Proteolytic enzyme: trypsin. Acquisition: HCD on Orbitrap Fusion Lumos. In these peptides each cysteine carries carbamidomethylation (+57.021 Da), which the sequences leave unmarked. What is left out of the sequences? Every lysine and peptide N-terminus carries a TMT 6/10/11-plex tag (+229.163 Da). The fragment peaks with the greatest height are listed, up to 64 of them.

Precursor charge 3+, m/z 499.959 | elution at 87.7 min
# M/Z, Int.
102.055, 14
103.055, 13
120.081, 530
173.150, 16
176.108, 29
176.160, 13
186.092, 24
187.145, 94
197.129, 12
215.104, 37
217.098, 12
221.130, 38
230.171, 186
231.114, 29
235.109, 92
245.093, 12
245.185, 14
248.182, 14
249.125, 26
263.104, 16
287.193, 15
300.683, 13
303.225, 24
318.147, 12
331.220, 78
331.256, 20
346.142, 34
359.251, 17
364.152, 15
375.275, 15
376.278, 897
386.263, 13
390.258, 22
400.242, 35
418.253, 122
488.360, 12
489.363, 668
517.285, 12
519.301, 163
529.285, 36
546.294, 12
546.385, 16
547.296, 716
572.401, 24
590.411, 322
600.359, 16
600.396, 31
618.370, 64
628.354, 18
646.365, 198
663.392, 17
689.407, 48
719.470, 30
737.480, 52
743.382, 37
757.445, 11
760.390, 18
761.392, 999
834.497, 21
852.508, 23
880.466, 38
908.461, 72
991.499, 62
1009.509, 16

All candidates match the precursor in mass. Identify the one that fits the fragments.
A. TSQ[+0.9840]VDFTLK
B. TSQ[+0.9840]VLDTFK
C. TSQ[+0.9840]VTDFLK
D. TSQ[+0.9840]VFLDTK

A, sequence TSQ[+0.9840]VDFTLK. The b and y ions that match come to 13 for A, 6 for B, 9 for C and 6 for D.

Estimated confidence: firm, 99%
Ion assignments:
120.081 immonium F
215.104 int. VD
221.130 int. FT-CO
230.171 intact tag
231.114 int. FT-H2O
235.109 int. DF-CO
245.185 y2²⁺
249.125 int. FT
263.104 int. DF
287.193 y3-NH3²⁺
303.225 a1
331.220 b1
346.142 int. DFT-H2O
359.251 y1-NH3
364.152 int. DFT
376.278 y1
390.258 a2
400.242 b2-H2O
418.253 b2
489.363 y2
519.301 a3
529.285 b3-H2O
547.296 b3
572.401 y3-H2O
590.411 y3
618.370 a4
628.354 b4-H2O
646.365 b4
719.470 y4-H2O
737.480 y4
743.382 b5-H2O
761.392 b5
834.497 y5-H2O
852.508 y5
880.466 a6
908.461 b6
991.499 b7-H2O
1009.509 b7